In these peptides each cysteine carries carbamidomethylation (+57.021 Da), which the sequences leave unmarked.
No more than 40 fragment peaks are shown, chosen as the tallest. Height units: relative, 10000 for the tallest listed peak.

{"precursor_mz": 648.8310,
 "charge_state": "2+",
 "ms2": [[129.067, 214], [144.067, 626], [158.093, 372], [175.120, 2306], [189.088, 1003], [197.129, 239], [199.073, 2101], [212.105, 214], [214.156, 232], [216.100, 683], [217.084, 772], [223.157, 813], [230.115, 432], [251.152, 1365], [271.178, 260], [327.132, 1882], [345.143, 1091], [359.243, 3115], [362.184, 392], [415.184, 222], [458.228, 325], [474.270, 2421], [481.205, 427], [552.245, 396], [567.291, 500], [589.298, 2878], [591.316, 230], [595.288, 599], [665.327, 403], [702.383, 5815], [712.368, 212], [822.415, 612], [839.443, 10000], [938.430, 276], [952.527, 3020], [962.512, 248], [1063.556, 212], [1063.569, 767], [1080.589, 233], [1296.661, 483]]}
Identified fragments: y1 at 175.12; y3 at 359.24; y4 at 474.27; y5 at 589.30; y6 at 702.38; y7 at 839.44; y8 at 952.53; y9 at 1080.59; y10 2+ at 591.32; b2 at 217.08; b3 at 345.14; b4 at 458.23; b5 at 595.29; b8 at 938.43; y1-NH3 at 158.09; y2-NH3 at 271.18; y7-NH3 at 822.42; y9-NH3 at 1063.56; b2-H2O at 199.07; b3-H2O at 327.13; a2 at 189.09; a5 at 567.29; precursor at 1296.66; TQ-H2O internal at 212.11; IH-CO internal at 223.16; TQ internal at 230.12; IH internal at 251.15; LDDA internal at 415.18; HLDD internal at 481.21
Sequences that fit:
1) DTQIHLDDALR (very weak, 35%)
2) DTQLHLDDALR (very weak, 30%)
3) DTQLHLDDAIR (very weak, 30%)

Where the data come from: The sample is from Homo sapiens. Experimental condition: strain: Jurkat clone E6-1; material: cells; medium: RPMI-1640 with 10% FBS. enzyme=trypsin. Which instrument? Q Exactive. Peaks come from MaxQuant's processed lists, in which most multiply charged fragments are given as 1+.